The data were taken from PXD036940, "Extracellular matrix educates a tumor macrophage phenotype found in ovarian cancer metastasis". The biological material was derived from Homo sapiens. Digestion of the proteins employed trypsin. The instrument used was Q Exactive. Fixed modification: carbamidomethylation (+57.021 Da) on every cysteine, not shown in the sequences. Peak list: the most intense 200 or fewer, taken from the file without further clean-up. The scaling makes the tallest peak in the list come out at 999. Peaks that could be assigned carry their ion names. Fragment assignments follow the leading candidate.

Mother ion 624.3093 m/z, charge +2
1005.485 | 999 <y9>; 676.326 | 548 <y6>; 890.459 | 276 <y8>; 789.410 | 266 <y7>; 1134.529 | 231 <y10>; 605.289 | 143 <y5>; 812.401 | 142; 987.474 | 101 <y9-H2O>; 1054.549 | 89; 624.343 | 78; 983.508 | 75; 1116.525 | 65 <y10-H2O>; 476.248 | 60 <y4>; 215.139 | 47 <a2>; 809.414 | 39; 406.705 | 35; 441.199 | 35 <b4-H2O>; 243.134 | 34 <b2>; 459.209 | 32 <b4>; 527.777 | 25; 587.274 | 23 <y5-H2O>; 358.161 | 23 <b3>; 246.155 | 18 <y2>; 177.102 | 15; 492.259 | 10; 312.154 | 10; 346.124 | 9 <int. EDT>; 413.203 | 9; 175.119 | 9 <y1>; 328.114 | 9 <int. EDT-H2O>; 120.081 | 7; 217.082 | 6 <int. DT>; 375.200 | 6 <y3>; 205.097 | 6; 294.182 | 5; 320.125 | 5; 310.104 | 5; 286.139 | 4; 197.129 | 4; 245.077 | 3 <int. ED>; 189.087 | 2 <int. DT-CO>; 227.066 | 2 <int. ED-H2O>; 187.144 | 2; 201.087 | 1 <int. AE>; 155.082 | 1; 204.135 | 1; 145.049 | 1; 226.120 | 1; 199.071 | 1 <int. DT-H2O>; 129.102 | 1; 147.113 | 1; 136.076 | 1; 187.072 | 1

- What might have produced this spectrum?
  #1 LEDTLAETEAR: 99%

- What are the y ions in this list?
  y1, y2, y3, y4, y5, y6, y7, y8, y9 and y10.

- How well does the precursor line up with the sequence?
  Error in ppm: -0.1 (calculated m/z 624.3093).

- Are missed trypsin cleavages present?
  No site was missed.

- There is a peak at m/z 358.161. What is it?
  For m/z 358.161, the assignment is b3: the first 3 residues (LED), charge 1+.